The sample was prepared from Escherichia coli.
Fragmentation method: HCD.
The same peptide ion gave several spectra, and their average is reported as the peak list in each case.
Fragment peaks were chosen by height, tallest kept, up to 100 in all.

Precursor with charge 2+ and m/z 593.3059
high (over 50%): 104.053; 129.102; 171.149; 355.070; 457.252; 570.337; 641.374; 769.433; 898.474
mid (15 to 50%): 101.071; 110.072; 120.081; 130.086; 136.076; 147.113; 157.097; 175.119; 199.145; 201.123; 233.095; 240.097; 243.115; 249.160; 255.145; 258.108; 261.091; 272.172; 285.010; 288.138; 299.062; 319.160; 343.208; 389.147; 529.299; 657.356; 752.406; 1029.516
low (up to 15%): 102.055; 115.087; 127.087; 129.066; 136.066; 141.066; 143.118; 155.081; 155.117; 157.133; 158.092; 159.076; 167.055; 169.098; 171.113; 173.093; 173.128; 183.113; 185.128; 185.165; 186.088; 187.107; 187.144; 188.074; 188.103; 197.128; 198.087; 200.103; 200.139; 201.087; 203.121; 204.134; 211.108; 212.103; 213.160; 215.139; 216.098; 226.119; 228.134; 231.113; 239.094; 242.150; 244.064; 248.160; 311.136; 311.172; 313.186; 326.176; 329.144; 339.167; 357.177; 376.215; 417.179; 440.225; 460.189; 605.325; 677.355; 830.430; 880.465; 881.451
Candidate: GVMEQAINAPR
Confidence: 99%
Chemical formula: C49H84N16O16S | Backbone bonds with an ion: 9 of 10
Interpreted peaks:
ion	m/z
imm. Q	101.07
imm. E	102.06
imm. M	104.05
a2	129.10
b2	157.10
internal AI-CO	157.13
y1-NH3	158.09
internal AP	169.10
y1	175.12
internal AI	185.13
internal NA	186.09
internal QA	200.10
internal IN-CO	200.14
internal VM-CO	203.12
internal IN	228.13
internal VM	231.11
internal ME-CO	233.10
internal EQ-H2O	240.10
y2-NH3	255.15
internal EQ	258.11
internal ME	261.09
y2	272.17
b3	288.14
internal EQA-H2O	311.14
internal QAI	313.19
internal EQA	329.14
y3	343.21
internal MEQ	389.15
b4	417.18
y4-NH3	440.23
y4	457.25
internal MEQA	460.19
y5	570.34
y6	641.37
y7-NH3	752.41
y7	769.43
y8-H2O	880.47
y8-NH3	881.45
y8	898.47
y9	1029.52